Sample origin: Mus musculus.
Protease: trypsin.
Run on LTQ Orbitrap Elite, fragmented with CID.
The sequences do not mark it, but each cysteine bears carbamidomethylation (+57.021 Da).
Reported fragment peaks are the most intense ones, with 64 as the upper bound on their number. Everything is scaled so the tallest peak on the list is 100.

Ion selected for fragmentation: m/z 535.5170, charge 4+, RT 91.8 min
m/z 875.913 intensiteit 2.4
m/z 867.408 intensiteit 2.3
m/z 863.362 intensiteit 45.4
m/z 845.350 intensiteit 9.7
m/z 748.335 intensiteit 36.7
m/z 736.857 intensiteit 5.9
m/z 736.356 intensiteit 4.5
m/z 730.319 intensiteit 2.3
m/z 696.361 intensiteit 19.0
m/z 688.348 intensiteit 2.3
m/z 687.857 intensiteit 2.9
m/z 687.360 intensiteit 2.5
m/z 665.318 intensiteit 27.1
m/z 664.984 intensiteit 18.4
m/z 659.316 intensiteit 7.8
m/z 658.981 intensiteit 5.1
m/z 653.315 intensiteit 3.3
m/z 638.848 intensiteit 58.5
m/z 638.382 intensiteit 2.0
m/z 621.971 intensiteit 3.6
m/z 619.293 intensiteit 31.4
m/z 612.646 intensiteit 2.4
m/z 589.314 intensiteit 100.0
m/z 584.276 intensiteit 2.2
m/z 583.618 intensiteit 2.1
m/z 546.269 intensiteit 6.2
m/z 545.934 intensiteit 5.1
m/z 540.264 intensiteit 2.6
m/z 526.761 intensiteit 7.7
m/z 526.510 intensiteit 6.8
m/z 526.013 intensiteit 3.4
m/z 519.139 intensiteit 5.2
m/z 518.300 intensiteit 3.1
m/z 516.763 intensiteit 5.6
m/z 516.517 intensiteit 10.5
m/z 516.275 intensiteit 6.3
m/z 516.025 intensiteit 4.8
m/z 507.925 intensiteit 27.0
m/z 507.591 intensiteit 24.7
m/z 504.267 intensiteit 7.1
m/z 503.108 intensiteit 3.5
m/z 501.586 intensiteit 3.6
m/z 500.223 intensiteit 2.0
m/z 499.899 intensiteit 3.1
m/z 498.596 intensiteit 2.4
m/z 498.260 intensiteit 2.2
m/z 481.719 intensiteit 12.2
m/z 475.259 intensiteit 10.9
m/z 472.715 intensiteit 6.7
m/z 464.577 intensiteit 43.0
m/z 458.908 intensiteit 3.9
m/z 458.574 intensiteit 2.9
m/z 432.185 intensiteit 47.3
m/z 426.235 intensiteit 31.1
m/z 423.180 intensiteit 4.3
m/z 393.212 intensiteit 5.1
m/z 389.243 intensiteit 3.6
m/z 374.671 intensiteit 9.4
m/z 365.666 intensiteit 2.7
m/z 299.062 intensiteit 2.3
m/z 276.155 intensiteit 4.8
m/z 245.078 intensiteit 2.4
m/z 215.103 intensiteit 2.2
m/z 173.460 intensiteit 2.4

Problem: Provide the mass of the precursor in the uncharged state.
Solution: Using (m/z − 1.00728) × 4, the mass is 2138.039 Da.

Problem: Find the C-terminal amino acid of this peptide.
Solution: Lysine (K)

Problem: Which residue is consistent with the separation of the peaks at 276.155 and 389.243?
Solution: That is a gap of 113.088, so it matches leucine or isoleucine (L/I) (residue mass 113.084).

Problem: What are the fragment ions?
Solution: 215.10 is internal DV; 245.08 is internal DE; 276.16 is y2+; 365.67 is y6-H2O++; 374.67 is y6++; 389.24 is y3+; 393.21 is b11+++; 423.18 is y7-H2O++; 426.24 is b12+++; 432.19 is y7++; 464.58 is b13+++; 472.72 is y8-H2O++; 475.26 is b9++; 481.72 is y8++; 504.27 is y4+; 507.59 is b14+++; 507.93 is b14+++ M+1; 545.93 is b15+++; 546.27 is b15+++ M+1; 584.28 is b16+++; 589.31 is b11++; 619.29 is y5+; 621.97 is b17+++; 638.85 is b12++; 664.98 is b18+++; 665.32 is b18+++ M+1; 687.36 is b13-H2O++; 687.86 is b13-H2O++ M+1; 696.36 is b13++; 730.32 is y6-H2O+; 748.34 is y6+; 845.35 is y7-H2O+; 863.36 is y7+; 875.91 is b16++

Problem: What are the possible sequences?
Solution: VKLDHDGAILDVDEDDIEK
Conf.: 0.99

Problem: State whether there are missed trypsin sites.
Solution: The number of missed sites is 1: after K2.

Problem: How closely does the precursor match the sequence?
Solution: We calculate m/z 535.5168, so the error is +0.5 ppm.

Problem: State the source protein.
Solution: Unconventional myosin-XVIIIa (Myo18a, Q9JMH9), residues 380 to 398.

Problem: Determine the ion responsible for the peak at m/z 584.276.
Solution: Assignment for m/z 584.276: b16+++, i.e. the first 16 residues (VKLDHDGAILDVDEDD), charge 3+.